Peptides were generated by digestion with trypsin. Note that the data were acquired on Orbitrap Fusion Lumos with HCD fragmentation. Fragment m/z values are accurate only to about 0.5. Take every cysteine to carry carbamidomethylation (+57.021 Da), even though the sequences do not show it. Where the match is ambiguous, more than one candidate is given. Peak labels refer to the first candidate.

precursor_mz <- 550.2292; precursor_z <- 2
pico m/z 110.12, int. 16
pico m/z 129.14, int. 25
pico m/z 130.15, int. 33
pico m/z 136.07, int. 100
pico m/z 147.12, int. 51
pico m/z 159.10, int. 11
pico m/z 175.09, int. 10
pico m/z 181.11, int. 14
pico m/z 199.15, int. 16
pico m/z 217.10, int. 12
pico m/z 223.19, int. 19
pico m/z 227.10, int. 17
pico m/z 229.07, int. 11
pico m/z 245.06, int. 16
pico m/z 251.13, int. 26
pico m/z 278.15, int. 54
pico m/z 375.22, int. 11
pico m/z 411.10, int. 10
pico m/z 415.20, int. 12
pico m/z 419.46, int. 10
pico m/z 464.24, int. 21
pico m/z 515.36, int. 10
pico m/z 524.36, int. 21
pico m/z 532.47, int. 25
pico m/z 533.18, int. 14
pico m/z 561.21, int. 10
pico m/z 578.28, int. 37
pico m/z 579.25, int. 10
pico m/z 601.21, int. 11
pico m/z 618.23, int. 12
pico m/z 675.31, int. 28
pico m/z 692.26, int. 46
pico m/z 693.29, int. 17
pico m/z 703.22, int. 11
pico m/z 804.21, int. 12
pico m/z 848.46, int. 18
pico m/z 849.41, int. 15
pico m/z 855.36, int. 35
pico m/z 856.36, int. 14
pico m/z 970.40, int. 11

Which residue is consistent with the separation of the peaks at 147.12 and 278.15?
Measured gap 131.03 versus residue mass 131.04: a match to methionine (M).

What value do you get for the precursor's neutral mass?
The expression (m/z − 1.00728) × 2 evaluates to 1098.444 Da.

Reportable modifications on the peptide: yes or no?
No, nothing to report.

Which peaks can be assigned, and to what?
147.12 = y1 +K, 278.15 = y2 +M, 464.24 = y3 +W, 578.28 = y4 +N, 692.26 = y5 +N, 855.36 = y6 +Y, 970.40 = y7 +D, 245.06 = b2 +ED, 129.14 = y1-H2O, 561.21 = y4-NH3, 675.31 = y5-NH3, 227.10 = b2-H2O, 618.23 = b5-H2O, 804.21 = b6-H2O, 217.10 = a2, 136.07 = imm Y, 159.10 = imm W, 579.25 = y4+i, 693.29 = y5+i, 856.36 = y6+i

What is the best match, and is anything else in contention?
EDYNNWMK
Estimated probability: 99%
Runners-up: none close

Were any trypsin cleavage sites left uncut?
It has none.

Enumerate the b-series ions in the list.
b2.